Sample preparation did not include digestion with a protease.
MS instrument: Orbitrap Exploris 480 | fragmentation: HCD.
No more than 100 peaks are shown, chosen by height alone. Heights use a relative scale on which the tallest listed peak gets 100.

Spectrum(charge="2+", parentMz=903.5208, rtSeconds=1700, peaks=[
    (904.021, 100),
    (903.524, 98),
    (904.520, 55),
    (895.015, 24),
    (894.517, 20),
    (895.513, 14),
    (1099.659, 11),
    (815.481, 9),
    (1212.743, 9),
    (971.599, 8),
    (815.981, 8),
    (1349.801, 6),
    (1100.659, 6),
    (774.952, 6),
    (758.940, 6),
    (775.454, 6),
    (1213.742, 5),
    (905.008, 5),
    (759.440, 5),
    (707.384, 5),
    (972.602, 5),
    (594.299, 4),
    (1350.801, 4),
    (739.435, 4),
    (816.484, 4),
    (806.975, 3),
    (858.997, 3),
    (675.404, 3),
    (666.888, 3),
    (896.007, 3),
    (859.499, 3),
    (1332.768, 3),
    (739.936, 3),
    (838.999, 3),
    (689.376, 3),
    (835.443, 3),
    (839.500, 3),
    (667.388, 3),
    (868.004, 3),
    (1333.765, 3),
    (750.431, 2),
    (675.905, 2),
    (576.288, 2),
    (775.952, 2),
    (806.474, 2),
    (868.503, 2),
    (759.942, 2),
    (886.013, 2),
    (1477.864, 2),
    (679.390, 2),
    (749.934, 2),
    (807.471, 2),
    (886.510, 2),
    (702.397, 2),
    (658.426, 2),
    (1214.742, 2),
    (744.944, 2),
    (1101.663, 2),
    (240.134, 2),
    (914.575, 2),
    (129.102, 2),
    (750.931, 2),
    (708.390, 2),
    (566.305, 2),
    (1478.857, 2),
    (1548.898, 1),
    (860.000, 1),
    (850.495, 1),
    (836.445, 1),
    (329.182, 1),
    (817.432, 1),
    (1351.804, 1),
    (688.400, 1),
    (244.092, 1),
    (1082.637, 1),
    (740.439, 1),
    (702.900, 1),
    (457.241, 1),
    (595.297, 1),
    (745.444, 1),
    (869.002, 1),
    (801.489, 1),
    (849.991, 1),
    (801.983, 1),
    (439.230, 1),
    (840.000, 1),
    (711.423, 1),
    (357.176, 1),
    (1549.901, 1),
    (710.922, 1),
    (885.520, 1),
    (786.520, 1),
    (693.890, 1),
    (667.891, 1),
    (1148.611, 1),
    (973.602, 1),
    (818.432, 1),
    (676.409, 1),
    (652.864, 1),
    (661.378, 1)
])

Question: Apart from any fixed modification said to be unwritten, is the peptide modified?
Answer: Nope.

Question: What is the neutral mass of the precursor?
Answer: 1805.027 Da [(m/z − 1.00728) × 2].

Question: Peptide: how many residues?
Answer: It has 18 residues.

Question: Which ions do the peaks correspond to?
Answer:
y6 658.43
y7 +K 786.52
y9 +GA 914.58
y10 +G 971.60
y11 +Q 1099.66
y12 +L 1212.74
y13 +H 1349.80
y13²⁺ 675.40
y14²⁺ +A 710.92
y15 +G 1477.86
y15²⁺ 739.44
y16 +A 1548.90
y16²⁺ 774.95
y17²⁺ +K 839.00
b3 +EKA 329.18
b5 +GA 457.24
b6 +H 594.30
b7 +L 707.38
b8 +Q 835.44
b12 1148.61
b13²⁺ +R 652.86
b14²⁺ +V 702.40
b15²⁺ +I 758.94
b16²⁺ +I 815.48
b17²⁺ +S 859.00
y11-NH3 1082.64
y13-NH3 1332.77
y13-NH3²⁺ 666.89
b2-H2O 240.13
b5-H2O 439.23
b6-H2O 576.29
b7-H2O 689.38
b8-H2O 817.43
b12-NH3²⁺ 566.31
b14-NH3²⁺ 693.89
b15-H2O²⁺ 749.93
b15-NH3²⁺ 750.43
b16-H2O²⁺ 806.47
b16-NH3²⁺ 806.98
b17-H2O²⁺ 849.99
a7 679.39
parent-H2O²⁺ 894.52
parent²⁺ 903.52
b6 M+1 595.30
y13-NH3²⁺ M+1 667.39
y13-NH3²⁺ M+2 667.89
y13²⁺ M+1 675.91
y13²⁺ M+2 676.41
b14²⁺ M+1 702.90
b7 M+1 708.39
y14²⁺ M+1 711.42
y15²⁺ M+1 739.94
y15²⁺ M+2 740.44
b15-NH3²⁺ M+1 750.93
b15²⁺ M+1 759.44
b15²⁺ M+2 759.94
y16²⁺ M+1 775.45
y16²⁺ M+2 775.95
b16-NH3²⁺ M+1 807.47
b16²⁺ M+1 815.98
b16²⁺ M+2 816.48
b8-H2O M+1 818.43
b8 M+1 836.45
y17²⁺ M+1 839.50
y17²⁺ M+2 840.00
b17-H2O²⁺ M+1 850.50
b17²⁺ M+1 859.50
b17²⁺ M+2 860.00
parent-H2O²⁺ M+1 895.02
parent-H2O²⁺ M+2 895.51
parent-H2O²⁺ M+3 896.01
parent²⁺ M+1 904.02
parent²⁺ M+2 904.52
y10 M+1 972.60
y10 M+2 973.60
y11 M+1 1100.66
y11 M+2 1101.66
y12 M+1 1213.74
y12 M+2 1214.74
y13-NH3 M+1 1333.77
y13 M+1 1350.80
y13 M+2 1351.80
y15 M+1 1478.86
y16 M+1 1549.90

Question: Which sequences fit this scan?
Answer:
1. EKAGAHLQGGAKRVIISA (confidence 0.99)

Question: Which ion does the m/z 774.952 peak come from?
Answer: The signal at m/z 774.952 corresponds to y16²⁺, namely the last 16 residues (AGAHLQGGAKRVIISA), charge 2+.

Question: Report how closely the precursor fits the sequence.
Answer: The calculated m/z comes out at 903.5209, for an error of -0.1 ppm.

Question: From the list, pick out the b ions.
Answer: b3, b5, b6, b7, b8, b12, b13, b14, b15, b16 and b17.

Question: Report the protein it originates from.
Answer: Glyceraldehyde-3-phosphate dehydrogenase (GAPDH, P04406, Homo sapiens), residues 106 to 123.